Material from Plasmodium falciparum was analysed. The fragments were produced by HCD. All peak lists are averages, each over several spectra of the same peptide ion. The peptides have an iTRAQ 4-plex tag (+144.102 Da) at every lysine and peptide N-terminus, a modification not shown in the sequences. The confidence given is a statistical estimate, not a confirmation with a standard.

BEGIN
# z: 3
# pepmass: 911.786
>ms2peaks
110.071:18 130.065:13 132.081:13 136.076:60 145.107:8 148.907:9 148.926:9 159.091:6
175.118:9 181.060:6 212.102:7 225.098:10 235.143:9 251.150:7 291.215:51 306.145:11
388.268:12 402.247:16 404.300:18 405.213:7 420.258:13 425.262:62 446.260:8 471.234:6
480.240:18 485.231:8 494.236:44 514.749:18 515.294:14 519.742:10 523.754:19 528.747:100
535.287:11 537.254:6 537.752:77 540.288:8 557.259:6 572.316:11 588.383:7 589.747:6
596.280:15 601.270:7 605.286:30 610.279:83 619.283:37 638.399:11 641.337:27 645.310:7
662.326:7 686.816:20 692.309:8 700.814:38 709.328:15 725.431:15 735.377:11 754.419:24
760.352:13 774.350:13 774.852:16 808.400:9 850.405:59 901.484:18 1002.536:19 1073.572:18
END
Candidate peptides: {"LQEGYDHSYYFIATFITDHIR": "confident"}
PTMs: only the fixed ones | Monoisotopic mass: 2732.3357 Da | Intensity explained: 63% | Order not fixed by the main ion series: L1-E3, H19-I20
Ions assigned:
| m/z | ion |
|---|---|
| 110.071 | immonium H |
| 136.076 | immonium Y |
| 145.107 | whole tag |
| 175.118 | y1 |
| 225.098 | HS internal |
| 251.150 | HI internal |
| 425.262 | y3 |
| 485.231 | b7-H2O^2 |
| 494.236 | b7^2 |
| 515.294 | b3 |
| 528.747 | b8-H2O^2 |
| 537.752 | b8^2 |
| 540.288 | y4 |
| 572.316 | b4 |
| 610.279 | b9-H2O^2 |
| 619.283 | b9^2 |
| 641.337 | y5 |
| 700.814 | b10^2 |
| 735.377 | b5 |
| 754.419 | y6 |
| 774.350 | b11^2 |
| 774.852 | b11^2 isotope |
| 850.405 | b6 |
| 901.484 | y7 |
| 1002.536 | y8 |
| 1073.572 | y9 |